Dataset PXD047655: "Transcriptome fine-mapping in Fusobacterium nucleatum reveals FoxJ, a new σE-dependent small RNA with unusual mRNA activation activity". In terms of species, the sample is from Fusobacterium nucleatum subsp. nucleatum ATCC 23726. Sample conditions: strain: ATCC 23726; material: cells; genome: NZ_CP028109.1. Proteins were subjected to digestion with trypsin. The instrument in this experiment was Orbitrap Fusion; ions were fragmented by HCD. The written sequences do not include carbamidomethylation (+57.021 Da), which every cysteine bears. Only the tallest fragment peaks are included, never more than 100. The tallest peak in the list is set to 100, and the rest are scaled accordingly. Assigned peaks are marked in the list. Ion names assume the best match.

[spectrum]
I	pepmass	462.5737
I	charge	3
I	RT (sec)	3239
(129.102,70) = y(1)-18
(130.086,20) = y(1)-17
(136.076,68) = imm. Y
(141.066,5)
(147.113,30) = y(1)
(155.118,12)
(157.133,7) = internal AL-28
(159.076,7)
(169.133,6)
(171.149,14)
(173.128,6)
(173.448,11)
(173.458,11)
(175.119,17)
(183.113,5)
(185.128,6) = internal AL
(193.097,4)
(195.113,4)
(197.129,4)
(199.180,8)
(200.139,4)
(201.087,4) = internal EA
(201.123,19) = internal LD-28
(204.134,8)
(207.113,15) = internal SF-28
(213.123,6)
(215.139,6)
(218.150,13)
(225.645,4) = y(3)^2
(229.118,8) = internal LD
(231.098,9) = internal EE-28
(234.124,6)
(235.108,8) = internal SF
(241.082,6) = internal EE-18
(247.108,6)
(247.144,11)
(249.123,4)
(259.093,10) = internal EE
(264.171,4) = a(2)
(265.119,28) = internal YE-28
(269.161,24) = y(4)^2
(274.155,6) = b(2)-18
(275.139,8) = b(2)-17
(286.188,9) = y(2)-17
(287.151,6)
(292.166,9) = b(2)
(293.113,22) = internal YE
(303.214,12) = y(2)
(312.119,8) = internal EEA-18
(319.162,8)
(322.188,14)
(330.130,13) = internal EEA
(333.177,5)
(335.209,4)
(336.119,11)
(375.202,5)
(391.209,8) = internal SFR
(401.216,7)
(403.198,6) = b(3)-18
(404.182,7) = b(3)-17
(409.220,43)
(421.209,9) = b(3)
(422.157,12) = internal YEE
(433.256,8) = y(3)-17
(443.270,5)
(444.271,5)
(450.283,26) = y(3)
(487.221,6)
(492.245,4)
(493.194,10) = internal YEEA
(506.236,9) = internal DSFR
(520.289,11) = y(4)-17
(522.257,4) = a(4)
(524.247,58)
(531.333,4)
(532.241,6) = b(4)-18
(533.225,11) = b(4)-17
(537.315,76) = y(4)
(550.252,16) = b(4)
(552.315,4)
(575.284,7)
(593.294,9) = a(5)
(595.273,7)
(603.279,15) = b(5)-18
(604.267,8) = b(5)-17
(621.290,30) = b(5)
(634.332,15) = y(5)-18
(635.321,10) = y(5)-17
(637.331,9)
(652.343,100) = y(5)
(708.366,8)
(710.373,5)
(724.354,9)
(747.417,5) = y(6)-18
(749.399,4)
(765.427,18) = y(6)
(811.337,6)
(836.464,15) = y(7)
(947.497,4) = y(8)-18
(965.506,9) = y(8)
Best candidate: KYEEALDSFRK
Match confidence: very high
Intensity explained: 68%
Bond coverage: 9 of 10
Species: Fusobacterium nucleatum
Measured neutral mass: 1384.699 Da